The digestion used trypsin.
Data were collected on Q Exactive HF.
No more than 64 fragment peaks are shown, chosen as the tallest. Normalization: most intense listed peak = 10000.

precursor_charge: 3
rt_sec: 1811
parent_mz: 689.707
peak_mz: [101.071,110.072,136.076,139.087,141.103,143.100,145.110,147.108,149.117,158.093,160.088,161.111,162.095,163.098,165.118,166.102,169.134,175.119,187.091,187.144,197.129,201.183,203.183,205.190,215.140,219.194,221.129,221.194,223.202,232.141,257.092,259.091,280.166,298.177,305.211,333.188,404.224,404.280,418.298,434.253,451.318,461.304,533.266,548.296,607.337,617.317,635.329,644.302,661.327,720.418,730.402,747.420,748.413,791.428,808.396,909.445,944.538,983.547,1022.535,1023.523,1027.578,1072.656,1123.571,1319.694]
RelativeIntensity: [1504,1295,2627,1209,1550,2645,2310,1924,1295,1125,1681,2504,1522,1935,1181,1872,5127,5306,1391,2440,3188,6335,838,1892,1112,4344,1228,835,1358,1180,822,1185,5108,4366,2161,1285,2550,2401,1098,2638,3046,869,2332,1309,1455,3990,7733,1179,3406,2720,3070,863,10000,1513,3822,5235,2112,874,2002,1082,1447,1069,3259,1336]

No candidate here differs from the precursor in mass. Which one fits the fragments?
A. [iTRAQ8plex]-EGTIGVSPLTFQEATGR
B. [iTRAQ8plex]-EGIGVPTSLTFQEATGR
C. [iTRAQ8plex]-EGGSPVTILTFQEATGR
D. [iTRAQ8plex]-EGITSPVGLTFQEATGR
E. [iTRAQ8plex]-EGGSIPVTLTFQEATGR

Choice E, [iTRAQ8plex]-EGGSIPVTLTFQEATGR. In terms of matched b and y ions, the counts are 10 for A, 10 for B, 12 for C, 10 for D and 16 for E.

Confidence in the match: firm, 99%
Explained peaks: 175.119: y1 | 232.141: y2 | 333.188: y3 | 404.224: y4 | 533.266: y5 | 661.327: y6 | 808.396: y7 | 909.445: y8 | 1022.535: y9 | 1123.571: y10 | 1319.694: y12 | 434.253: b1 | 548.296: b3 | 635.329: b4 | 748.413: b5 | 944.538: b7 | 158.093: y1-NH3 | 644.302: y6-NH3 | 617.317: b4-H2O | 730.402: b5-H2O | 1027.578: b8-H2O | 607.337: a4 | 720.418: a5 | 169.134: internal PV-CO | 187.144: internal TL-CO | 197.129: internal PV | 215.140: internal TL | 280.166: internal SIP-H2O | 298.177: internal SIP | 101.071: imm Q | 305.211: tag ion